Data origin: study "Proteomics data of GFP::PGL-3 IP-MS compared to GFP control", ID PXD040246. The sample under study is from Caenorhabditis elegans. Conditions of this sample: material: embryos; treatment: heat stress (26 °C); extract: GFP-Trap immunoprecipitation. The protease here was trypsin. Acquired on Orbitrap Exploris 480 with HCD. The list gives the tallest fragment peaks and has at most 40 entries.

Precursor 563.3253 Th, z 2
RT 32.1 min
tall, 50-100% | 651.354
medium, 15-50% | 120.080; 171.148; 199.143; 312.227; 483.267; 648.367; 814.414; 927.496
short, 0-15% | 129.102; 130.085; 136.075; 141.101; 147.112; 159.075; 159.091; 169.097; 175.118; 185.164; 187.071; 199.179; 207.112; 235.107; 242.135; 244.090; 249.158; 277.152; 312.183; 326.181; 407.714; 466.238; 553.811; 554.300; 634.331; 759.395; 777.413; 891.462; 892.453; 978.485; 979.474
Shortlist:
1. VVLYPAPPNR, 0.99
Modifications: none | Formula: C53H84N14O13 | Matched intensity: 66% | Backbone bonds with an ion: 6 of 9 | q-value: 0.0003 | Taxon: Caenorhabditis elegans | Neutral mass: 1124.636 Da | Order not shown by the fragments: P7-N9
Explained peaks:
136.075	Imm-Y
141.101	int(PA-CO)
169.097	int(PA)
171.148	a2
175.118	y1
199.143	b2
249.158	int(LY-CO)
277.152	int(LY)
312.227	b3
326.181	y6++
407.714	y7++
466.238	y4-NH3
483.267	y4
554.300	y5
634.331	y6-NH3
651.354	y6
814.414	y7
927.496	y8